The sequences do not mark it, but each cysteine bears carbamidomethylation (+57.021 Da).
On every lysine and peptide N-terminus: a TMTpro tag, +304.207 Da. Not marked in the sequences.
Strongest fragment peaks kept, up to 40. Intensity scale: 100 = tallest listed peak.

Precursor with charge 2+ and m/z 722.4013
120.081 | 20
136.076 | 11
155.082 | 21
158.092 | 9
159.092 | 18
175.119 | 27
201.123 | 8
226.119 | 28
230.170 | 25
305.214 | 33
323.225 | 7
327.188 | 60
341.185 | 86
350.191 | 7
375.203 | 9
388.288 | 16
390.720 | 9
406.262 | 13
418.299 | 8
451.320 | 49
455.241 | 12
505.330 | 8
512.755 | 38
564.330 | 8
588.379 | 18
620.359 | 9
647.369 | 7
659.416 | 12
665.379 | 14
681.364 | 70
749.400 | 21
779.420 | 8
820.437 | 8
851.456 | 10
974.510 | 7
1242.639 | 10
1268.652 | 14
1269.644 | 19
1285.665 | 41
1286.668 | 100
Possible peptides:
1. TSATWFALSR (firm)
Modified residues: only the fixed ones | Chemical formula: C60[13C]7H103N15[15N]2O18 | Calculated mass: 1442.7843 Da | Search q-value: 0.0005 | Precursor neutral mass: 1442.788 Da | Order not fixed by the main ion series: S2-A3, F6-S9
Peak identities: 120.081 = imm F; 158.092 = y1-NH3; 159.092 = imm W; 175.119 = y1; 305.214 = intact tag; 406.262 = b1; 564.330 = b3; 647.369 = b4-H2O; 665.379 = b4; 779.420 = y6; 851.456 = b5

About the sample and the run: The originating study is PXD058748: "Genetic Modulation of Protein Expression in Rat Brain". Sample from Rattus norvegicus. Proteolytic enzyme: trypsin. The fragmentation method was HCD, and the measurements were made on Orbitrap Fusion.